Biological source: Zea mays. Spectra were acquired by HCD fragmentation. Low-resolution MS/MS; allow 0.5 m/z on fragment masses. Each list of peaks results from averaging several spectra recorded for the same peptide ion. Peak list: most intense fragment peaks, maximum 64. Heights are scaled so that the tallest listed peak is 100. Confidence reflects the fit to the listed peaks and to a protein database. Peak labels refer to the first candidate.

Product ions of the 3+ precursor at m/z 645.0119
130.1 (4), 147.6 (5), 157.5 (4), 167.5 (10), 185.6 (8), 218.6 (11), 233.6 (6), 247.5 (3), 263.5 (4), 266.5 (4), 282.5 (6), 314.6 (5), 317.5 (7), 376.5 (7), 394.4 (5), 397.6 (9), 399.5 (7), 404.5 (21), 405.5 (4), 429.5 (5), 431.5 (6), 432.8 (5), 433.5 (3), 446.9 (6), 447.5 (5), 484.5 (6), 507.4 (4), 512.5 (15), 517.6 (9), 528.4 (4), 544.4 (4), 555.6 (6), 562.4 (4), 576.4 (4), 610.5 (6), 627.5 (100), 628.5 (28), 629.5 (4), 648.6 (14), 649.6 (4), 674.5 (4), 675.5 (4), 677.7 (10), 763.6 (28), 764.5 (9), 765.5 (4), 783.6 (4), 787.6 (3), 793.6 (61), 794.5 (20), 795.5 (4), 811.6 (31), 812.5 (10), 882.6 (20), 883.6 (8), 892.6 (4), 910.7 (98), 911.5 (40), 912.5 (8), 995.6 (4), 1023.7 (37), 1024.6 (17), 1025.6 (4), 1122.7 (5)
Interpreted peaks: 317.5 = y3; 397.6 = b9-H2O++; 399.5 = b5; 404.5 = y4; 405.5 = y4 13C; 517.6 = y5; 610.5 = b7-NH3; 627.5 = b7; 628.5 = b7 13C; 648.6 = y6; 649.6 = y6 13C; 763.6 = y7; 764.5 = y7 13C; 793.6 = b9-H2O; 794.5 = b9-H2O 13C; 811.6 = b9; 812.5 = b9 13C; 882.6 = a10; 910.7 = y8 or b10; 1023.7 = y9 or b11
Call: RGGAGLDPSVIFDMISVAK
Estimated probability: 99%
Alternatives: nothing close
Calculated monoisotopic mass: 1932.0139 Da; Intensity explained: 65%; Bonds covered: 8 of 18